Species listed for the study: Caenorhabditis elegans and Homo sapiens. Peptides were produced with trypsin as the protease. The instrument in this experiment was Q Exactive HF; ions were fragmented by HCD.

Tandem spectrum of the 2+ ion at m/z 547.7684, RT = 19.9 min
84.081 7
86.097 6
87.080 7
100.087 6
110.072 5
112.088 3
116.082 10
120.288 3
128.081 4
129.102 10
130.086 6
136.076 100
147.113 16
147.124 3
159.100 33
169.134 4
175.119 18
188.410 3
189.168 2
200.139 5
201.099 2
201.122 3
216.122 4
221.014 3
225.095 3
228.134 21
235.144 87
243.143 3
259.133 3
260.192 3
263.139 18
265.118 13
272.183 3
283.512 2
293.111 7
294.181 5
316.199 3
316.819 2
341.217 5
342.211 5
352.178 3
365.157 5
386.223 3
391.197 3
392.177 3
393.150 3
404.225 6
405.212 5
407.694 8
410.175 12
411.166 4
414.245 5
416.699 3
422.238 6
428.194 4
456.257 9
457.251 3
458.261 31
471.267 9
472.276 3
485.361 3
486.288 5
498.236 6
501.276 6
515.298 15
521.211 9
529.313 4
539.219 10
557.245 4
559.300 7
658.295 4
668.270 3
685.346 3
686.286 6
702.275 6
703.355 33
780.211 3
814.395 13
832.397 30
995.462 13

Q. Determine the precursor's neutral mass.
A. By the relation M = (m/z − 1.00728) × 2, M is 1093.522 Da.

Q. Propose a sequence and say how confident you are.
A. VYEGSHQFK, secure

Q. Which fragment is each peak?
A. 84.081 immonium K-NH3, 110.072 immonium H, 129.102 y_1-H2O, 130.086 y_1-NH3, 136.076 immonium Y, 147.113 y_1, 235.144 a_2, 263.139 b_2, 265.118 internal YE-CO, 293.111 internal YE, 294.181 y_2, 352.178 y_6(2+), 392.177 b_3, 405.212 y_3-NH3, 407.694 y_7-H2O(2+), 410.175 internal GSHQ, 411.166 internal EGSH, 416.699 y_7(2+), 422.238 y_3, 498.236 y_8(2+), 559.300 y_4, 685.346 y_6-H2O, 703.355 y_6, 814.395 y_7-H2O, 832.397 y_7, 995.462 y_8